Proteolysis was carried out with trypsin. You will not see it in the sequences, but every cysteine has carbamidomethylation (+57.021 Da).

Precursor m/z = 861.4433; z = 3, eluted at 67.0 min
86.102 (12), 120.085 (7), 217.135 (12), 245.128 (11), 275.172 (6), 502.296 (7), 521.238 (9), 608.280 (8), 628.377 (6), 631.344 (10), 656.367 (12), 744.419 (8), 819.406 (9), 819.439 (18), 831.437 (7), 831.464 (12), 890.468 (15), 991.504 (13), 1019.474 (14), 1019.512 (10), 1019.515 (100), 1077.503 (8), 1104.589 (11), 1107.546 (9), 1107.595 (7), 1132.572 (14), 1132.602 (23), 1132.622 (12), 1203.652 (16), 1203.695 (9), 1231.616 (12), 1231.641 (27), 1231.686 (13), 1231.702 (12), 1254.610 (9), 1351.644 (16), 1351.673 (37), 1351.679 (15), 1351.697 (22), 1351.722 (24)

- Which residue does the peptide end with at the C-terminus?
  K, that is, lysine.

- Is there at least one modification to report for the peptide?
  No, nothing to report.

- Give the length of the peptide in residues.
  Length: 22 residues.

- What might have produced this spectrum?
  LRESGIYAEIVPFFESIENIQK (secure)

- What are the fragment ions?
  1019.515: b(9) | 1132.602: b(10) | 1351.697: y(11) | 819.439: b(7) | 890.468: b(8) | 1231.686: b(11) | 831.464: y(7) | 217.135: internal PF-CO | 656.367: b(6) | 245.128: internal PF | 631.344: y(5) | 521.238: internal PFFE | 1107.546: y(9) | 744.419: y(6) | 502.296: y(4) | 275.172: y(2) | 628.377: a(6)

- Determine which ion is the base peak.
  At m/z 1019.515: b(9), corresponding to the first 9 residues (LRESGIYAE), charge 1+.

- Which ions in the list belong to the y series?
  y2, y4, y5, y6, y7, y9 and y11.

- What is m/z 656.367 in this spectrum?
  That's b(6) at m/z 656.367, in other words the first 6 residues (LRESGI), charge 1+.

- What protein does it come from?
  Glutamine-hydrolyzing GMP synthase (EC518_01875, A0A438XZA1, Helicobacter pylori), residues 19 to 40; it is shared, with other genes numbering 1.